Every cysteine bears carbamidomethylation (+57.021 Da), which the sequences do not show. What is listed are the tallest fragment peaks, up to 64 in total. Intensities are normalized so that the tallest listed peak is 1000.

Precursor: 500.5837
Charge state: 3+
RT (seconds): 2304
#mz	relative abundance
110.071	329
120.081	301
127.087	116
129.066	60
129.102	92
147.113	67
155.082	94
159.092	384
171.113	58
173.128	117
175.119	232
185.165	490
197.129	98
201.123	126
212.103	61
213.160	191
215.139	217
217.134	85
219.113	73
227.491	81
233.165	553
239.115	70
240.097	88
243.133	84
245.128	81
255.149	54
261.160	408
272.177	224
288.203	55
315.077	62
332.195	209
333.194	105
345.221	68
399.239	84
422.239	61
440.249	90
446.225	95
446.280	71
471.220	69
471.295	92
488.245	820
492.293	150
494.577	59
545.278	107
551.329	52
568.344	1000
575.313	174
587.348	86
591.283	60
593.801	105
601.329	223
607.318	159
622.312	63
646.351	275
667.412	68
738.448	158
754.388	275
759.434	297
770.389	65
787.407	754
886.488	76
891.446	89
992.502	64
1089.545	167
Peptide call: QQGPPTHFDFLGR - secure
Elemental formula: C68H98N20O19; Precursor error: -1.6 ppm; Share of listed intensity explained: 22%; Backbone bonds with an ion: 10 of 12; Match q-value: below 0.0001; Organism: Bos taurus
Identified fragments: 175.119 (y1), 345.221 (y3), 492.293 (y4), 607.318 (y5), 754.388 (y6), 891.446 (y7), 446.225 (y7++), 992.502 (y8), 1089.545 (y9), 545.278 (y9++), 593.801 (y10++), 622.312 (y11++), 239.115 (b2-H2O), 240.097 (b2-NH3), 591.283 (b6-H2O), 494.577 (parent-H2O+++), 110.071 (immonium H), 120.081 (immonium F)
Probably co-isolated: LFAVPPNLK (2+), giving 147.113 (y1), 261.160 (b2), 332.195 (b3), 471.295 (y4), 568.344 (y5), 667.412 (y6), 738.448 (y7)

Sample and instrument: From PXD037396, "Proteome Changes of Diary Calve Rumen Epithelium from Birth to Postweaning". The sample analysed here came from Bos taurus. Recorded for this sample: strain: Holstein; material: rumen epithelium. Protease: trypsin. The spectra come from Q Exactive HF, and fragmentation was by HCD.